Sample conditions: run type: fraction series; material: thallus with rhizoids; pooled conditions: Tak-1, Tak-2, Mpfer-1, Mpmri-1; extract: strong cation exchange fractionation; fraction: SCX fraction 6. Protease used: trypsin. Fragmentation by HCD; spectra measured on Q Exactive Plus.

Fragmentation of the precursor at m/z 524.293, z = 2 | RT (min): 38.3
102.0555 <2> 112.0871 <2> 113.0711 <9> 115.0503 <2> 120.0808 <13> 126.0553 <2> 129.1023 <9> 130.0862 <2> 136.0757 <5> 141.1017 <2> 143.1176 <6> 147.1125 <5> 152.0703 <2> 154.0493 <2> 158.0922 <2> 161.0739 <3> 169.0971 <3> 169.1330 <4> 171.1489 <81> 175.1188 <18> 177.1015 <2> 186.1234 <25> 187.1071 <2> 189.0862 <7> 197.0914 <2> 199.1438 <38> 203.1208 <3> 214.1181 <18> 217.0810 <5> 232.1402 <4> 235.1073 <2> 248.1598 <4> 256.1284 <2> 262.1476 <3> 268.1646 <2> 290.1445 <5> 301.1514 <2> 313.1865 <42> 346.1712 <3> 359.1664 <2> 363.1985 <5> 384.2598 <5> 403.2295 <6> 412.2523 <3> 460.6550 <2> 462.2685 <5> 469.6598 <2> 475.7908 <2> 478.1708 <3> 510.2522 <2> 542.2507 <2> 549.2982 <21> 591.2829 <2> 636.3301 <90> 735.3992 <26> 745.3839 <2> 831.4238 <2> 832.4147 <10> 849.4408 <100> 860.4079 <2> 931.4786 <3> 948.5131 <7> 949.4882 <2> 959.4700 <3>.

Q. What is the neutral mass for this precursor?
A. 1046.571 Da, found by subtracting 1.00728 from the m/z and multiplying the difference by 2.

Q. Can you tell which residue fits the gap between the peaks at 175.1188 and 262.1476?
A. The two peaks differ by 87.0288; this matches serine (S), residue mass 87.0320.

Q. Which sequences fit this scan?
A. VVNVSSVTSR
Estimated confidence: 99%
Alternatives: nothing close

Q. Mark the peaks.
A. imm. R-NH3 112.0871 | y1-NH3 158.0922 | int VS-H2O 169.0971 | a2 171.1489 | y1 175.1188 | int VN-CO 186.1234 | int VS 187.1071 | int TS 189.0862 | b2 199.1438 | int VN 214.1181 | y2 262.1476 | int NVS 301.1514 | b3 313.1865 | y3-NH3 346.1712 | y3 363.1985 | a4 384.2598 | b4 412.2523 | y4 462.2685 | y5 549.2982 | y6 636.3301 | y7 735.3992 | y8-H2O 831.4238 | y8-NH3 832.4147 | y8 849.4408 | y9-NH3 931.4786 | y9 948.5131

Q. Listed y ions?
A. y1, y2, y3, y4, y5, y6, y7, y8 and y9.